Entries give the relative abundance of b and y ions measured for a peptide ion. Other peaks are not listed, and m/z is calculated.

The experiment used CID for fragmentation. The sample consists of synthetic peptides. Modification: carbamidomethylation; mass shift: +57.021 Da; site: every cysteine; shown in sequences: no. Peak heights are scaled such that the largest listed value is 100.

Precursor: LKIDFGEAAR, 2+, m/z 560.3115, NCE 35
175.1190 2 y1
242.1863 20 b2
246.1561 4 y2
252.1323 1 y5 2+
309.1865 1 b5 2+
317.1932 5 y3
325.6665 1 y6 2+
355.2704 14 b3
383.1799 1 y7 2+
402.2185 1 b7 2+
446.2358 5 y4
470.2973 13 b4
473.2556 1 b9 2+
503.2572 39 y5
503.7694 39 y9 2+
617.3657 7 b5
650.3256 28 y6
674.3872 1 b6
765.3526 49 y7
803.4298 3 b7
874.4669 2 b8
878.4366 100 y8
945.5040 3 b9
1006.5316 1 y9

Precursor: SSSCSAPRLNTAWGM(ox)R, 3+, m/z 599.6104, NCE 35
175.0713 2 b2
175.1190 2 y1
190.0916 1 y3 2+
262.1034 2 b3
283.1312 3 y4 2+
322.1544 1 y2
369.1736 6 y6 2+
379.1758 17 y3
417.1822 3 b8 2+
422.1340 6 b4
426.1951 2 y7 2+
509.1660 8 b5
530.7457 9 b10 2+
560.7877 13 y9 2+
565.2551 35 y4
580.2031 24 b6
581.2695 100 b11 2+
609.3140 43 y10 2+
616.7880 10 b12 2+
636.2922 11 y5
644.8326 40 y11 2+
677.2559 7 b7
688.3486 91 y12 2+
737.3399 8 y6
738.3384 2 b14 2+
768.3640 50 y13 2+
811.8561 70 b15 2+
811.8799 70 y14 2+
833.3571 4 b8
851.3829 4 y7
946.4411 2 b9
964.4669 1 y8
1060.4840 1 b10
1120.5680 1 y9
1161.5317 1 b11
1232.5688 1 b12

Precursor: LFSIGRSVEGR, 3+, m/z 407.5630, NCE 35
175.1190 1 y1
181.0951 1 y3 2+
230.6293 1 y4 2+
232.1404 1 y2
261.1598 25 b2
274.1454 1 y5 2+
337.7029 1 b6 2+
348.1918 2 b3
352.1959 1 y6 2+
361.1830 3 y3
380.7067 11 y7 2+
381.2189 11 b7 2+
430.7531 1 b8 2+
437.2487 7 y8 2+
460.2514 1 y4
461.2758 1 b4
480.7647 100 y9 2+
495.2744 1 b9 2+
518.2973 1 b5
523.7851 1 b10 2+
547.2834 1 y5
554.2989 15 y10 2+
674.3984 1 b6
761.4304 1 b7
860.4988 1 b8

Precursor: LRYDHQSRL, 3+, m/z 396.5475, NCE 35
132.1019 1 y1
144.6051 1 y2 2+
188.1212 1 y3 2+
217.1315 1 b3 2+
252.1505 11 y4 2+
270.1924 3 b2
274.6450 2 b4 2+
288.2030 5 y2
320.6799 59 y5 2+
343.1745 69 b5 2+
375.2350 62 y3
378.1934 4 y6 2+
407.2037 28 b6 2+
433.2558 1 b3
450.7198 8 b7 2+
459.7250 5 y7 2+
503.2936 100 y4
528.7703 4 b8 2+
537.7756 13 y8 2+
548.2827 48 b4
640.3525 2 y5
685.3416 20 b5
755.3795 1 y6
813.4002 1 b6
900.4323 1 b7
918.4428 1 y7